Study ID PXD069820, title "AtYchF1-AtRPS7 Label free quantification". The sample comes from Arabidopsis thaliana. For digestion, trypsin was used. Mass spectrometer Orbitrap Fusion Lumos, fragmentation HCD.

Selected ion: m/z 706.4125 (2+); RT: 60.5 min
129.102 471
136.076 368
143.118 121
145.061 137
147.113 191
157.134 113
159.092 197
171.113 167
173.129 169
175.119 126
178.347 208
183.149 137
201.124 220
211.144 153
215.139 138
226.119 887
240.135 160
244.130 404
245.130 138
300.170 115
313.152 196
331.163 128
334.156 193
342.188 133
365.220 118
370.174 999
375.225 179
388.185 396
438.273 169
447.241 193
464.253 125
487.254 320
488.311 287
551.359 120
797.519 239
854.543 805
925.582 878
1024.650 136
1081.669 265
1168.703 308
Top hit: [+43.0058]-TVSGVAGPLVILDK
ID confidence: 90%
Monoisotopic mass: 1410.8082 Da
Mass error: +1.6 ppm
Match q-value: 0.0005
Measured neutral mass: 1410.810 Da
What each peak is:
147.113  y1 +K
375.225  y3 +LD
488.311  y4 +I
797.519  y7 +PLV
854.543  y8 +G
925.582  y9 +A
1024.650  y10 +V
1081.669  y11 +G
1168.703  y12 +S
145.061  b1 +[+43.0058]-T
244.130  b2 +V
331.163  b3 +S
388.185  b4 +G
487.254  b5 +V
129.102  y1-H2O
226.119  b2-H2O
313.152  b3-H2O
370.174  b4-H2O
143.118  int. VA-CO
171.113  int. VA
183.149  int. PL-CO
211.144  int. PL